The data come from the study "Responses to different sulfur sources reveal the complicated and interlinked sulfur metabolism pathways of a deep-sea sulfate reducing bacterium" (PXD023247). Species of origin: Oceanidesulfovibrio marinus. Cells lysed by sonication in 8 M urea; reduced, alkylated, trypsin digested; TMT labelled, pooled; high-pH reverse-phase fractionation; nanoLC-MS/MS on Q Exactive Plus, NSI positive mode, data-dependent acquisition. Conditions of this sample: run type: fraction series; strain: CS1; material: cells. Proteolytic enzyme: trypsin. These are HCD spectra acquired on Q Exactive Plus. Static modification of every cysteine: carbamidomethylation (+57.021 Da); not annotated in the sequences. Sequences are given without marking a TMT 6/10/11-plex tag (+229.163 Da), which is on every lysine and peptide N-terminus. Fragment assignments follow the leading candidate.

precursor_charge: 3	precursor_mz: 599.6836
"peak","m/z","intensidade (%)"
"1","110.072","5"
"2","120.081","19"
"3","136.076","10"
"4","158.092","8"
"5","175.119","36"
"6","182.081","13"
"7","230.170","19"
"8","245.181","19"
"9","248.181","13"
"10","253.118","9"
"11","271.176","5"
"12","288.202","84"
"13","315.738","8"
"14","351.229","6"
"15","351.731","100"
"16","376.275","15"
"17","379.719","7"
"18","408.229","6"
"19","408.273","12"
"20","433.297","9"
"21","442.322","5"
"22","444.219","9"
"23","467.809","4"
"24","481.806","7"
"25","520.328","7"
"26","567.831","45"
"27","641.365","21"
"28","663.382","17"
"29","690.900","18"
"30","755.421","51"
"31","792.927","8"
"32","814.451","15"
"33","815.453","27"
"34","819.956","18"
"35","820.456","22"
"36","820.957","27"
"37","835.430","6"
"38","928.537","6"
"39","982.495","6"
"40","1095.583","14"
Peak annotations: immonium F = 120.081, y1-NH3 = 158.092, y1 = 175.119, tag ion = 230.170, y2-NH3 = 271.176, y2 = 288.202, b2 2+ = 351.731, b3 2+ = 408.273, b4 2+ = 481.806, b6 2+ = 567.831, b7 2+ = 641.365, y5 = 663.382, b8 2+ = 690.900, b9 2+ = 755.421, y7 = 835.430, y8 = 982.495, y9 = 1095.583
ID: KN(deam)IFGDFVEIR (0.99)
Mods: deamidation on N2
Formula: C78[13C]8H135N17[15N]2O22
Error: +2.9 ppm
Share of listed intensity explained: 64%
Backbone bonds with an ion: 8 of 10
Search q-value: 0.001
Protein: Pyruvate:ferredoxin oxidoreductase (nifJ, A0ABX6NC80)
Position in protein: 49-59
Taxon: Oceanidesulfovibrio marinus
Precursor neutral mass: 1796.029 Da
Residues the ladder does not order: K1-N2, G5-D6